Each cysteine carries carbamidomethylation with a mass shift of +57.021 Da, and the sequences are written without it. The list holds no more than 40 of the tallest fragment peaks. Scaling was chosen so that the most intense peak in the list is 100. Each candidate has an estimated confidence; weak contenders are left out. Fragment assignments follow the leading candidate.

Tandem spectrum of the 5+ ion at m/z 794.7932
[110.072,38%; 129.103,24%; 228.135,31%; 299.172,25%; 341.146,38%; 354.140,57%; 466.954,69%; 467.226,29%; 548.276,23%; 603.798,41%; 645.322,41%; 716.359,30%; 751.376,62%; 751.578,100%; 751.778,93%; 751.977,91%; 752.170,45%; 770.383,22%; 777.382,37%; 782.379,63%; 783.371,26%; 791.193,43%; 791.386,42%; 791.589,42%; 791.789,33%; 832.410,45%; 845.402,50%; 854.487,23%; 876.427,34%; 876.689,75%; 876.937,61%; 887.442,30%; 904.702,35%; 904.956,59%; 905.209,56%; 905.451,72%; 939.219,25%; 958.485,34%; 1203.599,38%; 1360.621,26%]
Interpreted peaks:
mz,ion
645.322,y6
716.359,y7
845.402,y8
958.485,y9
782.379,y14++
751.376,y33^5
354.140,b3
467.226,b4
1203.599,b21++
129.103,y1-H2O
603.798,y11-NH3++
791.193,parent-NH3^5
341.146,internal PQD
110.072,imm(H)
751.578,y33^5 isotope
751.778,y33^5 2nd isotope
751.977,y33^5 3rd isotope
Peptide: SEHLSVRPQTALEENETQKEVPQDQHLEAPADQSK with an M+1 precursor, 60%
Observed mass: 3968.930 Da (M+1 peak)

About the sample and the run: In terms of species, the sample is from Homo sapiens. The protein sample was treated with trypsin for digestion. Ions fragmented via HCD.